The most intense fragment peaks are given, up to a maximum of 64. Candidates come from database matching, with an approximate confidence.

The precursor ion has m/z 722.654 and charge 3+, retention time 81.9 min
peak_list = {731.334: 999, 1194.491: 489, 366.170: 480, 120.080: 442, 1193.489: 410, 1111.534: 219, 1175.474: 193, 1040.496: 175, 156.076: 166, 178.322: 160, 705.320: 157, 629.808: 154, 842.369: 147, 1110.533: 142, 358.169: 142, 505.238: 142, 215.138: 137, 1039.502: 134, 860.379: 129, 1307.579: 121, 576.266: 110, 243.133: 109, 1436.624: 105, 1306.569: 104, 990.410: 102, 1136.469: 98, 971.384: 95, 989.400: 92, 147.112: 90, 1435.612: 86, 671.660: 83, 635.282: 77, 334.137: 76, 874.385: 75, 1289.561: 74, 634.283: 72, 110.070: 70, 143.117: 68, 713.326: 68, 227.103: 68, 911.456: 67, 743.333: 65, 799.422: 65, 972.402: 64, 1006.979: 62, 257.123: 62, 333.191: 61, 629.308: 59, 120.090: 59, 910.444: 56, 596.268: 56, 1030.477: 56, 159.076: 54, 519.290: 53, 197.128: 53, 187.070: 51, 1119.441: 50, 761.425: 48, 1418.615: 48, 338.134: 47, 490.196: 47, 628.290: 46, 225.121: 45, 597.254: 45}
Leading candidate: EIESHFMDFGLEPEFTTH
Probability: 0.99
Alternatives: none found
PTMs: none
Elemental formula: C98H136N22O32S
Explained intensity: 67%
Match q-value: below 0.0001
Measured neutral mass: 2164.940 Da
Assignments:
* 731.334 = y6
* 1194.491 = b10 13C
* 366.170 = y6(2+)
* 120.080 = F immonium
* 1193.489 = b10
* 1175.474 = b10-H2O
* 156.076 = y1
* 842.369 = y7-H2O
* 358.169 = y3
* 505.238 = y4
* 215.138 = a2
* 860.379 = y7
* 1307.579 = b11 13C
* 576.266 = PEFTT internal
* 243.133 = b2
* 1436.624 = b12 13C
* 1306.569 = b11
* 990.410 = b8 13C
* 1136.469 = b9
* 971.384 = b8-H2O
* 989.400 = b8
* 1435.612 = b12
* 634.283 = y5
* 110.070 = H immonium
* 713.326 = y6-H2O
* 227.103 = EP internal
* 743.333 = b6
* 257.123 = y2
* 596.268 = b5
* 1030.477 = y9
* 225.121 = b2-H2O
* 597.254 = b10(2+)

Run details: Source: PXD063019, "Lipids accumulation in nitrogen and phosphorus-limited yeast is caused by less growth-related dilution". Organisms in this study: Yarrowia lipolytica and Rhodotorula toruloides. Recorded for this sample: strain: IFO0880; material: cells; method: label-free data-dependent acquisition, Orbitrap Fusion Lumos. Digest: trypsin. Fragmentation method: HCD.